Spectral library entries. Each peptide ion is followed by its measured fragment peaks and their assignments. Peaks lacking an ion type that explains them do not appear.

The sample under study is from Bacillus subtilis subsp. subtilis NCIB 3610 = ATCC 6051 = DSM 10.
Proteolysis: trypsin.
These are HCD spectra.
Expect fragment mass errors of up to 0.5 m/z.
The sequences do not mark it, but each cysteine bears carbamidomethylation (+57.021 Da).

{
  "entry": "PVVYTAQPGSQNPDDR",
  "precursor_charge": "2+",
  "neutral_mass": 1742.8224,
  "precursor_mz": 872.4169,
  "ions": [[985.4, 100, "y9"], [296.2, 52, "b3"], [290.2, 29, "y2"], [986.5, 28, "y9 isotope"], [1184.5, 23, "y11"], [1113.4, 17, "y10"], [459.2, 15, "b4"], [502.2, 14, "y4"], [431.3, 10, "a4"], [560.2, 10, "b5"], [613.2, 10, "b6-H2O"], [542.3, 9, "b5-H2O"], [1185.5, 9, "y11 isotope"], [631.3, 7, "b6"], [759.3, 7, "b7"], [888.3, 6, "y8"], [968.4, 6, "y9-NH3"], [616.2, 5, "y5"], [831.2, 5, "y7"], [268.2, 4, "a3"], [599.1, 4, "y5-NH3"], [1114.6, 3, "y10 isotope"], [532.2, 3, "a5"], [744.2, 3, "y6"], [1095.3, 3, "y10-H2O"], [460.2, 3, "b4 isotope"]]
}
Confidence: almost certain